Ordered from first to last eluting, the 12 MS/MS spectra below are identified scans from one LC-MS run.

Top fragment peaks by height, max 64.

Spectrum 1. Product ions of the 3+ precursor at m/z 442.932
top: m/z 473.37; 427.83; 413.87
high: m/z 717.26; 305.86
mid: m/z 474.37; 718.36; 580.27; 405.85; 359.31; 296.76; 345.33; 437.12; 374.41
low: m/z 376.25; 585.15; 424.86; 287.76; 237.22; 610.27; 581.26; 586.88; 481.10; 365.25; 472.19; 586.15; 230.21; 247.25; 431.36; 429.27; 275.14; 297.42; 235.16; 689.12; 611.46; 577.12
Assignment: (+229.16)-HNVHHPK(+229.16) (98%)
Molecular formula: C54[13C]8H97N17[15N]2O13
Calculated monoisotopic mass: 1325.7722 Da
Neutral mass: 1325.774 Da
Annotation:
237.22	y2^2
305.86	y3^2
359.31	b4^2
374.41	y4^2
376.25	y1
427.83	b5^2
437.12	prec-H2O^3
473.37	y2
474.37	y2 M+1
481.10	b2
580.27	b3
581.26	b3 M+1
610.27	y3
611.46	y3 M+1
717.26	b4
718.36	b4 M+1

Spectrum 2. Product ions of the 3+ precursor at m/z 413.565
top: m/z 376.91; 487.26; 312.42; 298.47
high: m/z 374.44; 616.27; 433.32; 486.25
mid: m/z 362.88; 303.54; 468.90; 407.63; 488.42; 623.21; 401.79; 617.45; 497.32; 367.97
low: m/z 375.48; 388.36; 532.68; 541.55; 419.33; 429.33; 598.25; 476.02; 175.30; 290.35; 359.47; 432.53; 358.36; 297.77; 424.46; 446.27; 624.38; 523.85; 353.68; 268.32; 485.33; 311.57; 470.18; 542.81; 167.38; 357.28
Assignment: (+229.16)-QAGHELAGAR (99%)
Molecular formula: C49[13C]4H88N17[15N]O16
Calculated monoisotopic mass: 1237.6730 Da
Neutral mass: 1237.673 Da
Annotation:
312.42	b4^2
374.44	y4
375.48	y4 M+1
376.91	b5^2
407.63	prec-H2O^3
429.33	b2
433.32	b6^2
468.90	b7^2
486.25	b3
487.26	y5
488.42	y5 M+1
497.32	b8^2
532.68	b9^2
616.27	y6
617.45	y6 M+1
623.21	b4
624.38	b4 M+1

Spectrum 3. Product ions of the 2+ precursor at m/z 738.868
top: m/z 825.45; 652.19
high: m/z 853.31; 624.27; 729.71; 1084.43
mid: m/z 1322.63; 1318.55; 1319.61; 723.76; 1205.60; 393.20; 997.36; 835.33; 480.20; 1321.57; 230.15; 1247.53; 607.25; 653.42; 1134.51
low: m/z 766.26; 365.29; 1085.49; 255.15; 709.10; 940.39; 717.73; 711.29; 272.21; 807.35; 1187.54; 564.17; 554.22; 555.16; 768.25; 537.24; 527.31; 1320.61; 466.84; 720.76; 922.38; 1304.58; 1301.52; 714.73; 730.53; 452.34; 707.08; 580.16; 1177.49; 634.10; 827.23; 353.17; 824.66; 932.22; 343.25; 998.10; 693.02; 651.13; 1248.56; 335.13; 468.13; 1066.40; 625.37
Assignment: (+229.16)-YSGDGGSPPSAPR (99%)
Molecular formula: C60[13C]4H98N17[15N]O22
Calculated monoisotopic mass: 1475.7208 Da
Neutral mass: 1475.721 Da
Annotation:
255.15	y2-NH3
272.21	y2
365.29	a1
393.20	b1
480.20	b2
527.31	y5
537.24	b3
607.25	y6-NH3
624.27	y6 or a4
652.19	b4
711.29	y7
729.71	prec-H2O^2
766.26	b6
768.25	y8
807.35	y9-H2O
825.45	y9
835.33	b7-H2O
853.31	b7
940.39	y10
997.36	y11
1084.43	y12
1085.49	y12 M+1
1134.51	b10
1187.54	b11-H2O
1205.60	b11

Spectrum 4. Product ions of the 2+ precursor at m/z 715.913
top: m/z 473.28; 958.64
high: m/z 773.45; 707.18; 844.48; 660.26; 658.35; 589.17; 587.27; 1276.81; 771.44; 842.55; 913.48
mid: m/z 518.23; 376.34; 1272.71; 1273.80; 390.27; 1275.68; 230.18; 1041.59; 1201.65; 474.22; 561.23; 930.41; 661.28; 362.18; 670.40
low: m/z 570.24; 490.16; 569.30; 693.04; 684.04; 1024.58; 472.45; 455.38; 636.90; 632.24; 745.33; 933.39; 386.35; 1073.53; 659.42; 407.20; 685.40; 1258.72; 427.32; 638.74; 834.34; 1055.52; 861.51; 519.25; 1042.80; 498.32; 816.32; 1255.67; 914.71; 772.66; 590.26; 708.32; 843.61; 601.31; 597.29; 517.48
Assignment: (+229.16)-C(+57.02)QAALANPK(+229.16) (99%)
Molecular formula: C56[13C]8H109N15[15N]2O17S
Calculated monoisotopic mass: 1429.8117 Da
Neutral mass: 1429.811 Da
Annotation:
362.18	a1
376.34	y1
386.35	y5^2
390.27	b1
455.38	y2-H2O
473.28	y2
474.22	y2 M+1
490.16	a2
518.23	b2
519.25	b2 M+1
561.23	a3
569.30	y3-H2O
570.24	y3-NH3
587.27	y3
589.17	b3
590.26	b3 M+1
632.24	a4
658.35	y4
659.42	y4 M+1
660.26	b4
661.28	b4 M+1
707.18	prec-H2O^2
745.33	a5
771.44	y5
773.45	b5
842.55	y6
843.61	y6 M+1
844.48	b6
913.48	y7
930.41	a7
958.64	b7
1024.58	y8-NH3
1041.59	y8
1055.52	b8

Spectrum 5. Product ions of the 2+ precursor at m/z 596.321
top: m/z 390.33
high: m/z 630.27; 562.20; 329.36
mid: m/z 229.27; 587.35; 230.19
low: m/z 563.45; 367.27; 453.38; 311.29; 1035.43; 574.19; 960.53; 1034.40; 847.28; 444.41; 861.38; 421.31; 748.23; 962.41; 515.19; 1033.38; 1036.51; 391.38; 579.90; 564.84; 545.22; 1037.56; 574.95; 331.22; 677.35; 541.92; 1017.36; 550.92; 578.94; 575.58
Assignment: (+229.16)-TLADC(+57.02)GIGR (99%)
Molecular formula: C46[13C]4H87N14[15N]O16S
Calculated monoisotopic mass: 1190.6280 Da
Neutral mass: 1190.627 Da
Annotation:
444.41	b2
515.19	b3
562.20	y5
587.35	prec-H2O^2
630.27	b4
748.23	y7
847.28	b6
861.38	y8
960.53	b7

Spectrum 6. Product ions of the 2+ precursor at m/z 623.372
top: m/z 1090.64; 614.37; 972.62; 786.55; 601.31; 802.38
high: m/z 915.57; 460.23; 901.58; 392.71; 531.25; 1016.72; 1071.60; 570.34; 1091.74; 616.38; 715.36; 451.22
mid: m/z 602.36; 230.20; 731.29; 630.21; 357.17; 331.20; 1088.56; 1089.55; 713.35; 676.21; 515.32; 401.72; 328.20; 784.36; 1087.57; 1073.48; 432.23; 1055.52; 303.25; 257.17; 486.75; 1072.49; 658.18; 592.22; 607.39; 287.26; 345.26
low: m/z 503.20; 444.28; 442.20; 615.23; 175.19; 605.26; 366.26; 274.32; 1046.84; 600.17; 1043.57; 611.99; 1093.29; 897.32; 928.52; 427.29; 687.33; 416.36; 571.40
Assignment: (+229.16)-TEAVTAVAVR (99%)
Molecular formula: C51[13C]4H97N14[15N]O17
Calculated monoisotopic mass: 1244.7291 Da
Neutral mass: 1244.729 Da
Annotation:
175.19	y1
257.17	y2-NH3
274.32	y2
303.25	a1
328.20	y3-NH3
331.20	b1
345.26	y3
427.29	y4-NH3
432.23	a2
442.20	b2-H2O
444.28	y4
460.23	b2
503.20	a3
515.32	y5
531.25	b3
614.37	prec-H2O^2
616.38	y6
630.21	b4
713.35	b5-H2O
715.36	y7
731.29	b5
784.36	b6-H2O
786.55	y8
802.38	b6
901.58	b7
915.57	y9
972.62	b8
1043.57	a9
1071.60	b9
1072.49	b9 M+1

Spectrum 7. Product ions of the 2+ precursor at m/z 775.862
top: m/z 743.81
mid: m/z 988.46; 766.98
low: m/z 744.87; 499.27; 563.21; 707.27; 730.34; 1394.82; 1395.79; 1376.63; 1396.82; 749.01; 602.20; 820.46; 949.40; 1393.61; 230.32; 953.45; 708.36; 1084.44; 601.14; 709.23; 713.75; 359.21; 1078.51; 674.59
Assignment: (+229.16)-AM(+15.99)DNYIMYER (90%)
Molecular formula: C64[13C]4H104N15[15N]O21S2
Calculated monoisotopic mass: 1549.7108 Da
Neutral mass: 1549.709 Da
Annotation:
563.21	b3
766.98	prec-H2O^2
953.45	b6
988.46	y7
1376.63	b9

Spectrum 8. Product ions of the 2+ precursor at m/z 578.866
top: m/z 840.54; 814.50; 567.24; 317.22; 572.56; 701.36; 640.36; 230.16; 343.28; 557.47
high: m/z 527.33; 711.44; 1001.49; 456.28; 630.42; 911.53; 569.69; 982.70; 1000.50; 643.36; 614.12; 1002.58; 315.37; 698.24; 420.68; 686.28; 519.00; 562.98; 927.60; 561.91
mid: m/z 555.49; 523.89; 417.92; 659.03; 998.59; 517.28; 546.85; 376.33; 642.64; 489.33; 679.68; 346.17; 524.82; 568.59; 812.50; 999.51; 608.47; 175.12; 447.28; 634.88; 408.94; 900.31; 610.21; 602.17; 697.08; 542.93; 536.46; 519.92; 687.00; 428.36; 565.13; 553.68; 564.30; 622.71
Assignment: (+229.16)-LIALAEAAR (99%)
Molecular formula: C49[13C]4H94N13[15N]O14
Calculated monoisotopic mass: 1155.7178 Da
Neutral mass: 1155.717 Da
Annotation:
175.12	y1
317.22	y3
343.28	b1
428.36	a2
456.28	b2
517.28	y5
527.33	b3
569.69	prec-H2O^2
630.42	y6
640.36	b4
701.36	y7
711.44	b5
812.50	a6
814.50	y8
840.54	b6
911.53	b7
982.70	b8

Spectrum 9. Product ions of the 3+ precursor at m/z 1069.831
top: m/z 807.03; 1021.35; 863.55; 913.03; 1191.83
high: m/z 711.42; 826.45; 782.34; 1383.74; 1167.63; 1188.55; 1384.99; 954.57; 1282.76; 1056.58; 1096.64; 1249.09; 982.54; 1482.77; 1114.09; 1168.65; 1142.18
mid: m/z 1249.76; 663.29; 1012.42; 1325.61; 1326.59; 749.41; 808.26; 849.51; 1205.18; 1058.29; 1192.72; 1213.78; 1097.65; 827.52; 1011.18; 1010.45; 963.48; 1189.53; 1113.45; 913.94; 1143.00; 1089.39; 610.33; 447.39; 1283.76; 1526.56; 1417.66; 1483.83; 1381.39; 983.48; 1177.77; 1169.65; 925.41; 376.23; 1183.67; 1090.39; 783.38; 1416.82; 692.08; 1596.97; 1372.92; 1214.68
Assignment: (+229.16)-YNC(+57.02)DFC(+57.02)VHGDDIVTDANGVDTYAK(+229.16) (99%)
Molecular formula: C132[13C]8H209N33[15N]2O47S2
Calculated monoisotopic mass: 3206.4691 Da
Neutral mass: 3206.471 Da
Annotation:
376.23	y1
447.39	y2
610.33	y3
663.29	b8^2
692.08	b9^2
711.42	y4
749.41	b10^2
782.34	b4
783.38	b4 M+1
807.03	b11^2
826.45	y5
827.52	y5 M+1
863.55	b12^2
913.03	b13^2
925.41	y6
954.57	b14-H2O^2
963.48	b14^2
982.54	y7
983.48	y7 M+1
1010.45	y17^2
1012.42	b15-NH3^2 or b15-H2O^2
1021.35	b15^2
1056.58	b16^2
1089.39	b6
1090.39	b6 M+1
1096.64	y8
1097.65	y8 M+1
1113.45	b17^2
1142.18	b18^2
1167.63	y9
1168.65	y9 M+1
1188.55	b7
1189.53	b7 M+1
1191.83	b19^2
1213.78	y20^2
1249.09	b20^2
1282.76	y10
1283.76	y10 M+1
1325.61	b8
1326.59	b8 M+1
1372.92	b22-NH3^2
1381.39	b22^2
1383.74	y11
1416.82	b23^2
1482.77	y12
1483.83	y12 M+1

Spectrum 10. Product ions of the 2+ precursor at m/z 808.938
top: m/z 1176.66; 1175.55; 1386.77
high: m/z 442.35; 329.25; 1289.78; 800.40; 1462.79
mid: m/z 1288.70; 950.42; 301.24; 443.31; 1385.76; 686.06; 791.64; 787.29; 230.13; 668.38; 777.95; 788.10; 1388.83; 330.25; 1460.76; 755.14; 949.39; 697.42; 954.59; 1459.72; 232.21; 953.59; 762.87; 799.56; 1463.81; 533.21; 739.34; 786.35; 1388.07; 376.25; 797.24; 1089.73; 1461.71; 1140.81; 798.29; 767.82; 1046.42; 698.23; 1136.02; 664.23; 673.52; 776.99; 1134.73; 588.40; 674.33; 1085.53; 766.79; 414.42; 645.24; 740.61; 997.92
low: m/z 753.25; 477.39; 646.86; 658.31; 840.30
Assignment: (+229.16)-VLPEATLWMDGR (99%)
Molecular formula: C70[13C]4H118N17[15N]O20S
Calculated monoisotopic mass: 1615.8595 Da
Neutral mass: 1615.861 Da
Annotation:
232.21	y2
301.24	a1
329.25	b1
414.42	a2
442.35	b2
443.31	b2 M+1
588.40	y10^2
664.23	y5
668.38	b4
739.34	b5
949.39	y8
953.59	b7
1175.55	y10
1288.70	y11
1385.76	b10

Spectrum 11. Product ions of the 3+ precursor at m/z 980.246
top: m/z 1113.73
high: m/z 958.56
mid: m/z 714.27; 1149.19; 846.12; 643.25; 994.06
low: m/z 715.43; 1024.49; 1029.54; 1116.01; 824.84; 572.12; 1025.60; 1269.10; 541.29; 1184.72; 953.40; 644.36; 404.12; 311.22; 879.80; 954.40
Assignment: (+42.01)-METPAAAPAAAPAVPAALPALAPIK(+229.16)K(+229.16) (90%)
Molecular formula: C130[13C]8H230N30[15N]2O35S
Calculated monoisotopic mass: 2937.7131 Da
Neutral mass: 2937.716 Da
Annotation:
404.12	b3
572.12	b5
643.25	b6
644.36	b6 M+1
714.27	b7
824.84	y12^2
846.12	y23^3
953.40	b10
954.40	b10 M+1
958.56	y15^2
994.06	y16^2
1024.49	b11
1025.60	b11 M+1
1029.54	y17^2
1149.19	y20^2

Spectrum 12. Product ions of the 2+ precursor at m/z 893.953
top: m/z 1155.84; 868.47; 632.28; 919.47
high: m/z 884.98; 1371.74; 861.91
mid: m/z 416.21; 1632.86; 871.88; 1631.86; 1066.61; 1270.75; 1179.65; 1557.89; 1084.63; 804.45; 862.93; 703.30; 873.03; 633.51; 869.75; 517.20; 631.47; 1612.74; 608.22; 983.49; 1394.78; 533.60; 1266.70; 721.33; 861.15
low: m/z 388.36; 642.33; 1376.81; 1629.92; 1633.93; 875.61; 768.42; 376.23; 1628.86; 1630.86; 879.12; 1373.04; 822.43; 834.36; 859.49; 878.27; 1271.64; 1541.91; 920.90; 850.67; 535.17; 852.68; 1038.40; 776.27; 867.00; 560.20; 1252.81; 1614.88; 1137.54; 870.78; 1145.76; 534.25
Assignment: (+229.16)-WTDATDFLSQFAR (99%)
Molecular formula: C79[13C]4H120N19[15N]O24
Calculated monoisotopic mass: 1785.8889 Da
Neutral mass: 1785.891 Da
Annotation:
376.23	y3-NH3
388.36	a1
416.21	b1
517.20	b2
608.22	y5
632.28	b3
721.33	y6
804.45	b5
868.47	y7
884.98	prec-H2O^2
919.47	b6
983.49	y8
1066.61	b7
1084.63	y9
1137.54	y10-H2O
1155.84	y10
1179.65	b8
1266.70	b9
1270.75	y11
1271.64	y11 M+1
1371.74	y12
1376.81	b10-H2O
1394.78	b10
1541.91	b11
1612.74	b12

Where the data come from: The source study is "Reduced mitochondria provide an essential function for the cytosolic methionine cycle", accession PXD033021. The sample comes from Paratrimastix pyriformis. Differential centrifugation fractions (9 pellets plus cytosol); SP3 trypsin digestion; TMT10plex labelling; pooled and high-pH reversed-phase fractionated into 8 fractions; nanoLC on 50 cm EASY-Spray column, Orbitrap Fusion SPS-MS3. The sample: material: cells; tmt channels: differential centrifugation subcellular fractions (LOPIT). Enzymatic digestion was performed using trypsin. Instrument and fragmentation method: Orbitrap Fusion, CID. Fragment m/z values are accurate only to about 0.5.